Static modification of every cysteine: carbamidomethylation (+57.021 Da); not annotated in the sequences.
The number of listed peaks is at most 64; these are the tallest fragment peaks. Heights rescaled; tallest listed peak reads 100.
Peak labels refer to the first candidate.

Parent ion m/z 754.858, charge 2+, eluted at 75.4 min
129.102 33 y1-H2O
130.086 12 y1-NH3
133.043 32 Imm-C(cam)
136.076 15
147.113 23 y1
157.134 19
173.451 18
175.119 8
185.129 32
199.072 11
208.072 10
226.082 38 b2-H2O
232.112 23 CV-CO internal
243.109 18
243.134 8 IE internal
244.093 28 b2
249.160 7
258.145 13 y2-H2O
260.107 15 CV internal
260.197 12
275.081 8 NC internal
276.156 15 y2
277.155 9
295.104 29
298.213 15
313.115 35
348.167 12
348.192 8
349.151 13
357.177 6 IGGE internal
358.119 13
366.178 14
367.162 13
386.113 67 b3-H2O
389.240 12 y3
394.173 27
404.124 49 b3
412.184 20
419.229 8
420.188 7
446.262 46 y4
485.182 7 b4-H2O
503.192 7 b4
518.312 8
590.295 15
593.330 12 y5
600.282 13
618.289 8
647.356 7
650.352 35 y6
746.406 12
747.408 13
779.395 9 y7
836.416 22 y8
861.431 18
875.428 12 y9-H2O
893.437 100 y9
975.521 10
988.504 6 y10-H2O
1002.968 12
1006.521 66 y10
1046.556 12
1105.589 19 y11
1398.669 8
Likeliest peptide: ENCVIGGEGFGIEK (prob. 99%)
Elemental formula: C64H101N17O23S | Share of listed intensity explained: 59% | Bond coverage: 12 of 13 | Source protein: Putative UDP-3-O-[3-hydroxymyristoyl] glucosamine N-acyltransferase (lpxD2, D5RFG9) | Protein positions: 162-175 | Measured neutral mass: 1507.701 Da

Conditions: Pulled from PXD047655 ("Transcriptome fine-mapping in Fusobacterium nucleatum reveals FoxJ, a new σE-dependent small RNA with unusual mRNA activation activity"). Biological source: Fusobacterium nucleatum subsp. nucleatum ATCC 23726. The sample: strain: ATCC 23726; material: cells; genome: NZ_CP028109.1. The digesting enzyme was trypsin. Instrument = Orbitrap Fusion; fragmentation = HCD.